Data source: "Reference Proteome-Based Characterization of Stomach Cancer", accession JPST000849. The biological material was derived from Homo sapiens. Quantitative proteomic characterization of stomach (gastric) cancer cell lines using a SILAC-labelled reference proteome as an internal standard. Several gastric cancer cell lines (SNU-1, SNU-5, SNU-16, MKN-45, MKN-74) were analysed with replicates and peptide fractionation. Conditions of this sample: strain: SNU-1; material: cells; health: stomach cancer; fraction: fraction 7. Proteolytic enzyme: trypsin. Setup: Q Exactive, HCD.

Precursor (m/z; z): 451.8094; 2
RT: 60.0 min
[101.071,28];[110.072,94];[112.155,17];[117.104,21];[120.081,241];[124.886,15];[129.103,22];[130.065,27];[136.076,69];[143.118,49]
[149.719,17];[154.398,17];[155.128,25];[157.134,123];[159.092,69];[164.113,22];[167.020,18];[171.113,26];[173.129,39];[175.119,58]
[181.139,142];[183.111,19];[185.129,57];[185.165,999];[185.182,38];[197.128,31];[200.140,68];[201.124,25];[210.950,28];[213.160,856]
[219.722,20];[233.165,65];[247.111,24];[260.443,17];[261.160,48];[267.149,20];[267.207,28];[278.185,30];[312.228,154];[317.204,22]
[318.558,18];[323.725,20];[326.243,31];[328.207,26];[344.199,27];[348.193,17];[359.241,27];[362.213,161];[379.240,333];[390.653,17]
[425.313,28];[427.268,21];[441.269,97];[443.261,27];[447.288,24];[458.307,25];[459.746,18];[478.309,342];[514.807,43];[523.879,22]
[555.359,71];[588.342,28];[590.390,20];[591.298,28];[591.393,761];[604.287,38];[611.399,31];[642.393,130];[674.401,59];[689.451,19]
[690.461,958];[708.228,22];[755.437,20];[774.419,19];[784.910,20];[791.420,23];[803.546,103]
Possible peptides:
  VLVLVPTR(+6.02), 0.99
Modifications: a heavy SILAC label on R8 | Share of listed intensity explained: 67% | Bond coverage: 6 of 7 | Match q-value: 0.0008 | From protein: Probable ATP-dependent RNA helicase DDX27 (DDX27, Q96GQ7) | Residues: 261-268 | Neutral mass: 901.604 Da
Ion assignments: y1-NH3 164.113, y1 181.139, a2 185.165, int. VP 197.128, b2 213.160, b3 312.228, int. LVL 326.243, y3-NH3 362.213, y3 379.240, b4 425.313, y4 478.309, y5 591.393, y6 690.461, y7 803.546